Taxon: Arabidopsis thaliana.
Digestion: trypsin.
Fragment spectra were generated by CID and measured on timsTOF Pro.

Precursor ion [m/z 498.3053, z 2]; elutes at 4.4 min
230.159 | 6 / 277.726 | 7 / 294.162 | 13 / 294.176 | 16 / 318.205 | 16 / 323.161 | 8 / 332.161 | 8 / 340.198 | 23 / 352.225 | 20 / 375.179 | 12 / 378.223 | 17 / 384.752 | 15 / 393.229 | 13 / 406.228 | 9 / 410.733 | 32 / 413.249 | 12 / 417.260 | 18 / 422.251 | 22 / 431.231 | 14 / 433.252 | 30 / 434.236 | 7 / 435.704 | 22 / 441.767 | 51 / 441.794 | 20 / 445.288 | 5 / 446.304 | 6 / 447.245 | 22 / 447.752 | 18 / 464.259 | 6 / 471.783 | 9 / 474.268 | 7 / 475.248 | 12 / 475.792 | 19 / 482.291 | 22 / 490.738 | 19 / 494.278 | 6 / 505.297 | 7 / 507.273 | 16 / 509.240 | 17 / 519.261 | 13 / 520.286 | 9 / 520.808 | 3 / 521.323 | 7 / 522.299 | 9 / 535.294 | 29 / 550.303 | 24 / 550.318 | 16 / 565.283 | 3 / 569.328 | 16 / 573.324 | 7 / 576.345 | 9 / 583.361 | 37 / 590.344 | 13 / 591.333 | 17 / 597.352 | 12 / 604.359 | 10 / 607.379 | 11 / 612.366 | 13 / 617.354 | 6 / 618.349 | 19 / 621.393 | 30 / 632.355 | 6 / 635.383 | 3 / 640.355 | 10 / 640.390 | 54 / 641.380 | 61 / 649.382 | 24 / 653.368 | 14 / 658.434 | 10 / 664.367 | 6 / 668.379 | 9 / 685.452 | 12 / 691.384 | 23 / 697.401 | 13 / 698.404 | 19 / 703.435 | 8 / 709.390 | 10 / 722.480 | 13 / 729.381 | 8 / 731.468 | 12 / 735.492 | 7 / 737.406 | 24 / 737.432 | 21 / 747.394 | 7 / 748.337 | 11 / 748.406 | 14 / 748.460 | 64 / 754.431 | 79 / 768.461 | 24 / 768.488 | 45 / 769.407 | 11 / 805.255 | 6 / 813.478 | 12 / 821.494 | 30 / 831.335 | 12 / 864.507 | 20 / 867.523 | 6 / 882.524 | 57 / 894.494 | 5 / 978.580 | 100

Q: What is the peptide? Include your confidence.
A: LNKGHVVTK
Conf.: confident, 99%

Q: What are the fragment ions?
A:
| m/z | ion |
|---|---|
| 393.229 | internal GHVV |
| 413.249 | b4 |
| 422.251 | internal KGHV |
| 433.252 | y8-NH3++ |
| 441.767 | y8++ |
| 446.304 | y4 |
| 550.303 | b5 |
| 583.361 | y5 |
| 621.393 | a6 |
| 632.355 | b6-NH3 |
| 640.390 | y6 |
| 649.382 | b6 |
| 748.460 | b7 |
| 768.461 | y7 |
| 864.507 | y8-H2O |
| 882.524 | y8 |

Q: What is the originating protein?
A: Large ribosomal subunit protein eL36x (RPL36C, Q9LZ57), residues 10 to 18 (other genes whose proteins hold it: 1).

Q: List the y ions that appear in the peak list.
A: y4, y5, y6, y7 and y8.